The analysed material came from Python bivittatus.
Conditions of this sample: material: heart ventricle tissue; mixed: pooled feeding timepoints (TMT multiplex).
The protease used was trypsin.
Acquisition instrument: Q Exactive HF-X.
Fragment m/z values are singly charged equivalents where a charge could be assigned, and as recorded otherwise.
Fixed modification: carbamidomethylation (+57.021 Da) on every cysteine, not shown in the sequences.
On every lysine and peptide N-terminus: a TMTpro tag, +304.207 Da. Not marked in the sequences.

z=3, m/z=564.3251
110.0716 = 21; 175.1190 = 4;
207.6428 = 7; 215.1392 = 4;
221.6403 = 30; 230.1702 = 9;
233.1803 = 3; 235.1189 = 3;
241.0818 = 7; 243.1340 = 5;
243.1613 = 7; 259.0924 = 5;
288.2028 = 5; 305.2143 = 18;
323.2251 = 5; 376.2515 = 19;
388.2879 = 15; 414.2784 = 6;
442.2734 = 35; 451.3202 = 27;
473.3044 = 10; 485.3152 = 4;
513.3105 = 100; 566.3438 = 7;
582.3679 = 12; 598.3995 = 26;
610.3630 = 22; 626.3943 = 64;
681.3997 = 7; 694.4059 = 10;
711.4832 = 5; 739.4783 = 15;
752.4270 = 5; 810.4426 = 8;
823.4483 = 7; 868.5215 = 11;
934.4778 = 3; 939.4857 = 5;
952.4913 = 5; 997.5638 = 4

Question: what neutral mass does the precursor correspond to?
First m/z − 1.00728, then × 3: 1689.953 Da.

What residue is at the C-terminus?
K, lysine.

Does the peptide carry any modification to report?
Modifications to report: none.

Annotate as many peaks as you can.
110.0716 is imm(H), 215.1392 is int LE-CO, 221.6403 is b1^2, 241.0818 is int EE-H2O, 243.1340 is int LE, 259.0924 is int EE, 305.2143 is intact tag, 414.2784 is a1, 442.2734 is b1, 451.3202 is y1, 485.3152 is a2, 513.3105 is b2, 598.3995 is a3, 626.3943 is b3, 694.4059 is y3, 711.4832 is a4, 739.4783 is b4, 823.4483 is y4, 868.5215 is b5, 934.4778 is y5-H2O, 952.4913 is y5, 997.5638 is b6

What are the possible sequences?
HALLEEENK
Est. probability: 99%

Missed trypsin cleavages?
None were missed.

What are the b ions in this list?
b1, b2, b3, b4, b5 and b6.

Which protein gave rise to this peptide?
Plexin-B2 (LOC103064452, A0A9F3QTY3), residues 738 to 746.

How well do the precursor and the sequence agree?
A theoretical m/z of 564.3255 puts the error at -0.7 ppm.